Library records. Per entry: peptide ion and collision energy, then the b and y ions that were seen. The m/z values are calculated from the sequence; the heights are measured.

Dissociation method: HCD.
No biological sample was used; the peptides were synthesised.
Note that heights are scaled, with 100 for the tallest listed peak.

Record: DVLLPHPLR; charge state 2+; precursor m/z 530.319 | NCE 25
mz=215.103 | ab=21 | ion=b(2)
mz=261.661 | ab=2 | ion=y(4)²⁺
mz=310.187 | ab=20 | ion=y(5)²⁺
mz=328.187 | ab=58 | ion=b(3)
mz=366.729 | ab=12 | ion=y(6)²⁺
mz=385.256 | ab=9 | ion=y(3)
mz=423.271 | ab=15 | ion=y(7)²⁺
mz=441.271 | ab=12 | ion=b(4)
mz=472.806 | ab=4 | ion=y(8)²⁺
mz=522.315 | ab=3 | ion=y(4)
mz=619.367 | ab=100 | ion=y(5)
mz=675.382 | ab=3 | ion=b(6)
mz=732.452 | ab=15 | ion=y(6)
mz=845.536 | ab=12 | ion=y(7)

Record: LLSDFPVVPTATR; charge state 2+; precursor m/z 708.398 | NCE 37
mz=175.119 | ab=7 | ion=y(1)
mz=227.175 | ab=21 | ion=b(2)
mz=276.167 | ab=1 | ion=y(2)
mz=314.207 | ab=3 | ion=b(3)
mz=347.204 | ab=1 | ion=y(3)
mz=420.751 | ab=3 | ion=y(8)²⁺
mz=429.234 | ab=5 | ion=b(4)
mz=448.251 | ab=2 | ion=y(4)
mz=545.304 | ab=46 | ion=y(5)
mz=644.373 | ab=15 | ion=y(6)
mz=743.441 | ab=11 | ion=y(7)
mz=840.494 | ab=100 | ion=y(8)
mz=987.562 | ab=21 | ion=y(9)
mz=1102.589 | ab=6 | ion=y(10)
mz=1189.621 | ab=18 | ion=y(11)

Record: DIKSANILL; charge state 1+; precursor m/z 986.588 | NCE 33
mz=229.118 | ab=15 | ion=b(2)
mz=245.186 | ab=7 | ion=y(2)
mz=357.213 | ab=40 | ion=b(3)
mz=444.245 | ab=60 | ion=b(4)
mz=515.282 | ab=63 | ion=b(5)
mz=629.325 | ab=66 | ion=b(6)
mz=742.409 | ab=100 | ion=b(7)
mz=758.477 | ab=28 | ion=y(7)
mz=855.493 | ab=40 | ion=b(8)
mz=871.561 | ab=9 | ion=y(8)

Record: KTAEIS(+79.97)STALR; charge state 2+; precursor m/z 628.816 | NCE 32
mz=175.119 | ab=100 | ion=y(1)
mz=230.150 | ab=34 | ion=b(2)
mz=288.203 | ab=12 | ion=y(2)
mz=301.187 | ab=17 | ion=b(3)
mz=359.240 | ab=15 | ion=y(3)
mz=430.230 | ab=24 | ion=b(4)
mz=460.288 | ab=15 | ion=y(4)
mz=543.314 | ab=20 | ion=b(5)
mz=547.320 | ab=54 | ion=y(5)
mz=714.318 | ab=37 | ion=y(6)
mz=827.402 | ab=10 | ion=y(7)
mz=956.445 | ab=7 | ion=y(8)
mz=1027.482 | ab=37 | ion=y(9)
mz=1128.530 | ab=39 | ion=y(10)

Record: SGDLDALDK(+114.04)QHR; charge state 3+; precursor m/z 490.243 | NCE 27
mz=145.061 | ab=32 | ion=b(2)
mz=175.119 | ab=9 | ion=y(1)
mz=260.088 | ab=50 | ion=b(3)
mz=312.178 | ab=9 | ion=y(2)
mz=341.691 | ab=5 | ion=y(4)²⁺
mz=373.172 | ab=3 | ion=b(4)
mz=399.204 | ab=8 | ion=y(5)²⁺
mz=440.236 | ab=7 | ion=y(3)
mz=455.746 | ab=18 | ion=y(6)²⁺
mz=488.199 | ab=3 | ion=b(5)
mz=491.265 | ab=47 | ion=y(7)²⁺
mz=548.778 | ab=100 | ion=y(8)²⁺
mz=559.236 | ab=1 | ion=b(6)
mz=605.320 | ab=60 | ion=y(9)²⁺
mz=662.834 | ab=81 | ion=y(10)²⁺
mz=682.374 | ab=15 | ion=y(4)
mz=691.345 | ab=62 | ion=y(11)²⁺
mz=797.401 | ab=19 | ion=y(5)
mz=910.485 | ab=7 | ion=y(6)
mz=981.522 | ab=4 | ion=y(7)
mz=1096.549 | ab=4 | ion=y(8)

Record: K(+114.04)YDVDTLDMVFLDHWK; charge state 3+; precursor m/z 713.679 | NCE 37
mz=136.074 | ab=8 | ion=Imm-Y
mz=147.113 | ab=18 | ion=y(1)
mz=333.192 | ab=38 | ion=y(2)
mz=406.208 | ab=16 | ion=b(2)
mz=418.693 | ab=5 | ion=b(6)²⁺
mz=423.219 | ab=8 | ion=y(6)²⁺
mz=470.251 | ab=58 | ion=y(3)
mz=472.753 | ab=4 | ion=y(7)²⁺
mz=521.235 | ab=22 | ion=b(3)
mz=532.748 | ab=5 | ion=b(8)²⁺
mz=585.278 | ab=35 | ion=y(4)
mz=598.269 | ab=4 | ion=b(9)²⁺
mz=620.304 | ab=27 | ion=b(4)
mz=698.362 | ab=39 | ion=y(5)
mz=735.331 | ab=37 | ion=b(5)
mz=836.378 | ab=52 | ion=b(6)
mz=845.430 | ab=100 | ion=y(6)
mz=944.499 | ab=40 | ion=y(7)
mz=949.463 | ab=8 | ion=b(7)
mz=1064.490 | ab=44 | ion=b(8)
mz=1075.539 | ab=17 | ion=y(8)
mz=1190.566 | ab=29 | ion=y(9)
mz=1195.530 | ab=12 | ion=b(9)
mz=1303.650 | ab=5 | ion=y(10)

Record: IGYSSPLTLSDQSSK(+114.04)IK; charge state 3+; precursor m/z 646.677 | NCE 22
mz=147.113 | ab=5 | ion=y(1)
mz=171.113 | ab=21 | ion=b(2)
mz=260.197 | ab=4 | ion=y(2)
mz=334.176 | ab=9 | ion=b(3)
mz=338.703 | ab=1 | ion=y(5)²⁺
mz=402.732 | ab=3 | ion=y(6)²⁺
mz=421.208 | ab=5 | ion=b(4)
mz=460.246 | ab=3 | ion=y(7)²⁺
mz=502.335 | ab=3 | ion=y(3)
mz=503.762 | ab=10 | ion=y(8)²⁺
mz=508.240 | ab=5 | ion=b(5)
mz=560.304 | ab=7 | ion=y(9)²⁺
mz=589.367 | ab=9 | ion=y(4)
mz=605.293 | ab=3 | ion=b(6)
mz=610.828 | ab=7 | ion=y(10)²⁺
mz=667.370 | ab=1 | ion=y(11)²⁺
mz=676.399 | ab=19 | ion=y(5)
mz=715.896 | ab=45 | ion=y(12)²⁺
mz=718.377 | ab=6 | ion=b(7)
mz=759.412 | ab=27 | ion=y(13)²⁺
mz=802.928 | ab=47 | ion=y(14)²⁺
mz=804.457 | ab=9 | ion=y(6)
mz=819.425 | ab=10 | ion=b(8)
mz=839.918 | ab=1 | ion=b(15)²⁺
mz=884.460 | ab=56 | ion=y(15)²⁺
mz=896.460 | ab=2 | ion=b(16)²⁺
mz=912.971 | ab=100 | ion=y(16)²⁺
mz=919.484 | ab=14 | ion=y(7)
mz=932.509 | ab=4 | ion=b(9)
mz=1006.516 | ab=25 | ion=y(8)
mz=1019.541 | ab=1 | ion=b(10)
mz=1119.600 | ab=6 | ion=y(9)
mz=1134.568 | ab=2 | ion=b(11)
mz=1220.648 | ab=4 | ion=y(10)
mz=1430.785 | ab=2 | ion=y(12)

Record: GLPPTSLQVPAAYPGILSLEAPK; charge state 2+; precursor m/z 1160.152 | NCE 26
mz=244.166 | ab=3 | ion=y(2)
mz=315.203 | ab=1 | ion=y(3)
mz=553.298 | ab=1 | ion=b(6)
mz=666.382 | ab=5 | ion=b(7)
mz=794.441 | ab=4 | ion=b(8)
mz=893.509 | ab=24 | ion=b(9)
mz=1024.604 | ab=6 | ion=y(10)
mz=1075.099 | ab=100 | ion=y(21)²⁺
mz=1187.667 | ab=3 | ion=y(11)
mz=1258.704 | ab=1 | ion=y(12)
mz=1295.699 | ab=2 | ion=b(13)
mz=1426.794 | ab=42 | ion=y(14)
mz=1525.862 | ab=5 | ion=y(15)
mz=1653.921 | ab=4 | ion=y(16)
mz=1767.005 | ab=1 | ion=y(17)

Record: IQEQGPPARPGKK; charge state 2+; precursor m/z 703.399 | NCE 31
mz=147.113 | ab=12 | ion=y(1)
mz=242.150 | ab=81 | ion=b(2)
mz=371.193 | ab=40 | ion=b(3)
mz=425.767 | ab=7 | ion=y(8)²⁺
mz=429.282 | ab=30 | ion=y(4)
mz=454.277 | ab=7 | ion=y(9)²⁺
mz=499.251 | ab=9 | ion=b(4)
mz=518.307 | ab=12 | ion=y(10)²⁺
mz=556.273 | ab=14 | ion=b(5)
mz=582.828 | ab=35 | ion=y(11)²⁺
mz=585.383 | ab=8 | ion=y(5)
mz=630.346 | ab=12 | ion=b(12)²⁺
mz=646.857 | ab=34 | ion=y(12)²⁺
mz=753.473 | ab=19 | ion=y(7)
mz=850.526 | ab=77 | ion=y(8)
mz=907.547 | ab=100 | ion=y(9)
mz=977.516 | ab=17 | ion=b(9)
mz=1035.606 | ab=38 | ion=y(10)
mz=1164.648 | ab=77 | ion=y(11)
mz=1259.686 | ab=5 | ion=b(12)

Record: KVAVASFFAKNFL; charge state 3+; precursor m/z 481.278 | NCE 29
mz=132.102 | ab=52 | ion=y(1)
mz=228.171 | ab=5 | ion=b(2)
mz=261.158 | ab=2 | ion=y(4)²⁺
mz=278.676 | ab=3 | ion=b(6)²⁺
mz=279.170 | ab=14 | ion=y(2)
mz=296.676 | ab=3 | ion=y(5)²⁺
mz=299.208 | ab=7 | ion=b(3)
mz=370.211 | ab=25 | ion=y(6)²⁺
mz=393.213 | ab=10 | ion=y(3)
mz=398.276 | ab=21 | ion=b(4)
mz=443.745 | ab=3 | ion=y(7)²⁺
mz=469.313 | ab=36 | ion=b(5)
mz=521.308 | ab=47 | ion=y(4)
mz=525.311 | ab=3 | ion=b(10)²⁺
mz=556.345 | ab=76 | ion=b(6)
mz=582.332 | ab=19 | ion=b(11)²⁺
mz=592.345 | ab=100 | ion=y(5)
mz=655.866 | ab=11 | ion=b(12)²⁺
mz=703.414 | ab=67 | ion=b(7)
mz=739.414 | ab=61 | ion=y(6)
mz=850.482 | ab=9 | ion=b(8)
mz=886.482 | ab=5 | ion=y(7)
mz=921.519 | ab=9 | ion=b(9)
mz=973.514 | ab=2 | ion=y(8)
mz=1049.614 | ab=4 | ion=b(10)